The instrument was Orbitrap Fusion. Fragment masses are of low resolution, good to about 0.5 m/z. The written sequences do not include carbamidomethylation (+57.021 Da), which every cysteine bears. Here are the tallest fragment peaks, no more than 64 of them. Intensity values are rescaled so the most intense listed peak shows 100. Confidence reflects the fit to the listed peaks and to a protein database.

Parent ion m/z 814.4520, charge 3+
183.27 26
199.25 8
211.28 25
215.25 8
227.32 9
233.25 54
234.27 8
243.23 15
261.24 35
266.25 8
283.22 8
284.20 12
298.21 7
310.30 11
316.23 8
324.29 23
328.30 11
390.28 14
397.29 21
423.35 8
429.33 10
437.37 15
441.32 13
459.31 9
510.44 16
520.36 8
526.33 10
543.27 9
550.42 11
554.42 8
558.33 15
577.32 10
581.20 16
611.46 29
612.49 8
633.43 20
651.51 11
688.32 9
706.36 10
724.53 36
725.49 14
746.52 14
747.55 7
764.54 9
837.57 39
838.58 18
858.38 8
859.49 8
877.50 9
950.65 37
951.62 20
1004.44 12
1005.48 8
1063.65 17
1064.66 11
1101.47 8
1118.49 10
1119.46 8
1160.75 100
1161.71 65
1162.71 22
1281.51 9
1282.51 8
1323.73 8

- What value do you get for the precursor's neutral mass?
  Mass (neutral) 2440.334 Da, computed as (m/z − 1.00728) × 3.

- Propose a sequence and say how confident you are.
  FLESVEGNQNYPLLLLTLLEK(+8.01) (prob. 99%)

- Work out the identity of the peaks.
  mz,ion
1160.75,y10
1161.71,y10 isotope
233.25,a2
837.57,y7
950.65,y8
724.53,y6
261.24,b2
611.46,y5
397.29,y3
951.62,y8 isotope
838.58,y7 isotope
1063.65,y9
510.44,y4
581.20,y10^2
243.23,b2-H2O
558.33,b5-H2O
390.28,b3
725.49,y6 isotope
746.52,b13^2
1004.44,b9
284.20,y2
1064.66,y9 isotope
1118.49,b10
1281.51,b11
459.31,b4-H2O
199.25,y3^2
266.25,y2-H2O
1119.46,b10 isotope
1323.73,y11
612.49,y5 isotope
858.38,b8-H2O
1005.48,b9 isotope
1282.51,b11 isotope

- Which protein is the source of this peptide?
  Exportin-2 (CSE1L, P55060), residues 32 to 52.

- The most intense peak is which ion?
  The peak at m/z 1160.75 is the ion y10, which here means the last 10 residues (PLLLLTLLEK), charge 1+.